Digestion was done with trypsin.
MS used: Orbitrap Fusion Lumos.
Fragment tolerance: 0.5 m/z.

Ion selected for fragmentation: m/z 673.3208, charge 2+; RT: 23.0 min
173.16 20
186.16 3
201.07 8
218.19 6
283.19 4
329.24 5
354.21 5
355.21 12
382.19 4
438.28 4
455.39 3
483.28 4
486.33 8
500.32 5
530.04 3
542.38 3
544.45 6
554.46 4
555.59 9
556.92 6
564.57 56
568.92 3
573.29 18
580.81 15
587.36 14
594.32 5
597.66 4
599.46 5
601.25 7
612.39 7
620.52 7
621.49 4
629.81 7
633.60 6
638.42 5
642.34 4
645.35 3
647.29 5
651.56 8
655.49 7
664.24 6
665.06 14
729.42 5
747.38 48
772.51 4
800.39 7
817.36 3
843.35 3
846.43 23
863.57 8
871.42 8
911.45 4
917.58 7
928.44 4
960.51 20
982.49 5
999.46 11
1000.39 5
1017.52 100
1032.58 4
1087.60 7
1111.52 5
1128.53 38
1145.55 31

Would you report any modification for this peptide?
Yes, the following: carbamidomethylation on C7.

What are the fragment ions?
173.16 a2, 201.07 b2, 218.19 y2, 329.24 b3, 355.21 y3, 483.28 b5-NH3, 486.33 y4, 500.32 b5, 564.57 y10-H2O^2 or b10^2, 573.29 y10^2, 587.36 y5, 599.46 b6, 629.81 y11^2, 729.42 y6-H2O, 747.38 y6, 843.35 b8-NH3, 846.43 y7, 960.51 y8, 999.46 y9-H2O, 1017.52 y9, 1111.52 b10-NH3, 1128.53 b10, 1145.55 y10

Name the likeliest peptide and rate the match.
- SLQGNVC[+57.0215]TMHAK, probability 0.99

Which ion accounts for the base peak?
m/z 1017.52 is labelled y9, which refers to the last 9 residues (GNVCTMHAK), charge 1+.

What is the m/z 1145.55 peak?
The ion at m/z 1145.55 is y10, corresponding to the last 10 residues (QGNVCTMHAK), charge 1+.

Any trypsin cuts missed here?
No missed sites.